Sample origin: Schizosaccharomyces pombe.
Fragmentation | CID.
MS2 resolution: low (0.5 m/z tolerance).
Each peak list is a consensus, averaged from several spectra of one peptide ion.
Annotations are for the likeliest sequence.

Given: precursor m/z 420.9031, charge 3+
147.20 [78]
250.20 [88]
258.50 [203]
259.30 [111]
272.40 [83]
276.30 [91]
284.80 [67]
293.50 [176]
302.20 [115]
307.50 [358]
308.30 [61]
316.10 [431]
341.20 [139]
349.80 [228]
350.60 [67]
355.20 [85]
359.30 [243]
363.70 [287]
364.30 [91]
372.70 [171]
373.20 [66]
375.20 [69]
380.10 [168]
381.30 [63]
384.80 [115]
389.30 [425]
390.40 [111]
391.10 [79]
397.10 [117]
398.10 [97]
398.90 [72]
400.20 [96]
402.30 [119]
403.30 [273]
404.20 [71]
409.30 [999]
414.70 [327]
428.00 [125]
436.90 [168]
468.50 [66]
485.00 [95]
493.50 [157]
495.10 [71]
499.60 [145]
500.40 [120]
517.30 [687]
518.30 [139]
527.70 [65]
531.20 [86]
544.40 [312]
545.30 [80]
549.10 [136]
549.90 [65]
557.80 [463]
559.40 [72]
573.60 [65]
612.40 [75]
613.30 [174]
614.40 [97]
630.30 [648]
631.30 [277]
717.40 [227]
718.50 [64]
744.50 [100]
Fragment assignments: 147.20 -> y_1+ | 276.30 -> y_2+ | 316.10 -> b_6++ or y_5++ | 359.30 -> y_6++ | 363.70 -> b_7-H2O++ | 372.70 -> b_7++ | 389.30 -> y_3+ | 390.40 -> y_3+ iso1 | 436.90 -> b_8++ | 493.50 -> b_9++ | 517.30 -> y_4+ | 518.30 -> y_4+ iso1 | 544.40 -> b_5+ | 545.30 -> b_5+ iso1 | 557.80 -> b_10++ | 612.40 -> y_5-H2O+ | 613.30 -> b_6-H2O+ or y_5-NH3+ | 630.30 -> y_5+ | 717.40 -> y_6+ | 718.50 -> y_6+ iso1 | 744.50 -> b_7+
Sequences that fit:
  KGPNFSLQIEK	99%
Modified residues: none
Monoisotopic mass: 1259.6874 Da
Intensity explained: 46%
Source protein: Phenylalanine--tRNA ligase alpha subunit (frs2, O42870)
Residues the ladder does not order: K1-F5